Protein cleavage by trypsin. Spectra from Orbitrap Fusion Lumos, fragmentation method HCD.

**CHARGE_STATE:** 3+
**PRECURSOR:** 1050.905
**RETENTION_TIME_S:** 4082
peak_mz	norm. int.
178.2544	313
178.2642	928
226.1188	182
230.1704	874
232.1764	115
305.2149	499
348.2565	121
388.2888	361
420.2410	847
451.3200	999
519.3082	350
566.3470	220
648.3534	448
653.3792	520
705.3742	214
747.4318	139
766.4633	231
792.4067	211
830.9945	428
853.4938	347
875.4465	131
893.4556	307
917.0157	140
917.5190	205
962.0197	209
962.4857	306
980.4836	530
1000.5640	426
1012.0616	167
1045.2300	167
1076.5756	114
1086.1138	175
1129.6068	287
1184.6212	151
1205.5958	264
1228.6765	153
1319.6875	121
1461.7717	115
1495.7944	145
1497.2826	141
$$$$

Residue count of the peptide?
Residue count: 21.

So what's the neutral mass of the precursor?
The calculation (m/z − 1.00728) × 3 returns 3149.693 Da.

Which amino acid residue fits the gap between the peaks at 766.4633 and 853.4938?
The spacing comes out at 87.0305. That corresponds to serine (S), residue mass 87.0320.

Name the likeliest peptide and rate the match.
(+304.21)-DVEGSTSPQIGDK(+304.21)VEFSISDK(+304.21)
Conf.: 0.99

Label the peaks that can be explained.
int(PQ) (226.1188), cleaved tag (305.2149), b1+ (420.2410), y1+ (451.3200), b2+ (519.3082), y2+ (566.3470), b3+ (648.3534), y3+ (653.3792), b4+ (705.3742), y4+ (766.4633), b5+ (792.4067), y9++ (830.9945), y5+ (853.4938), b6-H2O+ (875.4465), b6+ (893.4556), y11++ (917.0157), y11++ iso1 (917.5190), b13++ (962.0197), b7+ (980.4836), y6+ (1000.5640), prec-NH3+++ (1045.2300), y14++ (1086.1138), y7+ (1129.6068), b17-NH3++ (1184.6212), b9+ (1205.5958), y8+ (1228.6765)

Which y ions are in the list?
y1, y2, y3, y4, y5, y6, y7, y8, y9, y11 and y14.

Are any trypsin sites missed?
1, after K13.

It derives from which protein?
Cold shock domain-containing protein E1 (Csde1, Q91W50), residues 476 to 496.